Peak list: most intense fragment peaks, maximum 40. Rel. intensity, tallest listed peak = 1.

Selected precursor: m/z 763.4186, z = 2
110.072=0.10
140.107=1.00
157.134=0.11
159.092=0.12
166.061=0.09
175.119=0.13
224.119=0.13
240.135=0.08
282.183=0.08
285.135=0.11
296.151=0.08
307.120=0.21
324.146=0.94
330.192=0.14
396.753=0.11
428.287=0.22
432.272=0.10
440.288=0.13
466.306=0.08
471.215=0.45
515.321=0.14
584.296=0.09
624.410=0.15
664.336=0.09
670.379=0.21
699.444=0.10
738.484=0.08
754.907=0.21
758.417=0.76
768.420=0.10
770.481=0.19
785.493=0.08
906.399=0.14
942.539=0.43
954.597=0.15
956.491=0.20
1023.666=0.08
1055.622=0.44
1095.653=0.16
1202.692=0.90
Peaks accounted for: 175.119 [y1] | 758.417 [y6] | 942.539 [y7] | 1055.622 [y8] | 1202.692 [y9] | 670.379 [y10^2] | 324.146 [b2] | 471.215 [b3] | 584.296 [b4] | 768.420 [b5] | 296.151 [a2] | 754.907 [parent-17^2] | 282.183 [int(K(+56.03)P)] | 285.135 [int(HF)] | 110.072 [imm(H)] | 159.092 [imm(W)]
Putative peptide: WHFIK(+56.03)PTNK(+56.03)SR
Confidence in the match: 90%
Error: +1.6 ppm; Cleavages seen: 6 of 10; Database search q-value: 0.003; Protein: RELT-like protein 1 (RELL1, Q8IUW5); Location: 200-210; Species: Homo sapiens; Neutral mass: 1524.823 Da; Residues the ladder does not order: P6-S10

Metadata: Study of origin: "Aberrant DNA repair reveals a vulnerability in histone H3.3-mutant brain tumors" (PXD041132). Organism of origin: Homo sapiens. Recorded for this sample: strain: U2OS; material: cells (histone gel bands from total extract). Proteins were digested with trypsin. Measured on Q Exactive HF (HCD).